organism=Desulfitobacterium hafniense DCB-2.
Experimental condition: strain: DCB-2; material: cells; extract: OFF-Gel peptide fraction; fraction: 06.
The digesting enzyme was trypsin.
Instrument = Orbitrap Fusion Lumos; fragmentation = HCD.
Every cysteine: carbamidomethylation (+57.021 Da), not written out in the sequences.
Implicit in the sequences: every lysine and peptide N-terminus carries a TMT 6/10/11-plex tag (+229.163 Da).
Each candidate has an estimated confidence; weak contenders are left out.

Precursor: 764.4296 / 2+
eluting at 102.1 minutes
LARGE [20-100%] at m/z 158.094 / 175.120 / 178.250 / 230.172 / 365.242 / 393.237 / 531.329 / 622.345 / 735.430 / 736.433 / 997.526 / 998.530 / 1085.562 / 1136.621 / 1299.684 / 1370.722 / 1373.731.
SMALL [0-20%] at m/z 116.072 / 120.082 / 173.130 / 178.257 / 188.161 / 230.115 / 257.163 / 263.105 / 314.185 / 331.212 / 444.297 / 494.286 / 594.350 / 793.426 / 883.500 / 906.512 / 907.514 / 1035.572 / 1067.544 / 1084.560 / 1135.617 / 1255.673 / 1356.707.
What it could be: {"YTQLFDSIGVR": "99%"}
Mods: only the fixed ones; Mass error: +9.9 ppm; Matched intensity: 61%; Bonds covered: 8 of 10; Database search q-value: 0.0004; Species: Desulfitobacterium hafniense; Order not fixed by the main ion series: F5-D6, G9-V10
Peak labels:
m/z 120.08: imm. F
m/z 158.09: y1-NH3+
m/z 175.12: y1+
m/z 230.12: TQ internal
m/z 230.17: cleaved tag
m/z 257.16: y2-NH3+
m/z 263.11: FD internal
m/z 314.19: y3-NH3+
m/z 331.21: y3+
m/z 365.24: a1+
m/z 393.24: b1+
m/z 444.30: y4+
m/z 494.29: b2+
m/z 531.33: y5+
m/z 594.35: a3+
m/z 622.35: b3+
m/z 735.43: b4+
m/z 793.43: y7+
m/z 906.51: y8+
m/z 997.53: b6+
m/z 1084.56: b7+
m/z 1135.62: y10+